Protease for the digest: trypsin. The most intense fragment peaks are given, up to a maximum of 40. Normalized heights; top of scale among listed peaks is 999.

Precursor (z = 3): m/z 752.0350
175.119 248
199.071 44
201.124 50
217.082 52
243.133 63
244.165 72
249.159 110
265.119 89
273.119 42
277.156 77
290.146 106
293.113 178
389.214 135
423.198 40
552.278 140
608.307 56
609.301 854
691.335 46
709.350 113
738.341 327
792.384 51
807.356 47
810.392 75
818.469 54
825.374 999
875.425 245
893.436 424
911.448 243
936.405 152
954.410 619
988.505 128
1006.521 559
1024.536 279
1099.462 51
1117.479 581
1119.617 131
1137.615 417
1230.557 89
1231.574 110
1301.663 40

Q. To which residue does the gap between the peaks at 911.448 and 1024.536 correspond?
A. The step is 113.088; leucine or isoleucine (L/I) has residue mass 113.084 and matches it.

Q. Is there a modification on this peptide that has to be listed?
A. No, none to report.

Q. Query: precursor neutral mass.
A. The expression (m/z − 1.00728) × 3 evaluates to 2253.083 Da.

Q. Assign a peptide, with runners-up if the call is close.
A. EVIEHTTTILYESEGYVDR
ID confidence: almost certain
Alternatives: none

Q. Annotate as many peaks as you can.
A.
y(7): 825.37
y(5): 609.30
y(8): 954.41
y(9): 1117.48
b(9)-H2O: 1006.52
b(8)-H2O: 893.44
b(10): 1137.62
y(6): 738.34
b(9): 1024.54
y(1): 175.12
b(8): 911.45
internal YE: 293.11
y(8)-H2O: 936.41
y(4): 552.28
y(3): 389.21
b(6): 709.35
internal LY-CO: 249.16
y(2): 290.15
internal YE-CO: 265.12
y(10): 1230.56
internal LY: 277.16
b(7): 810.39
internal IE: 243.13
b(5): 608.31
internal ES: 217.08
y(9)-H2O: 1099.46
b(7)-H2O: 792.38
a(2): 201.12
y(7)-H2O: 807.36
b(6)-H2O: 691.34
internal ES-H2O: 199.07
y(2)-NH3: 273.12

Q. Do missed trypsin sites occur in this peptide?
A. None were missed.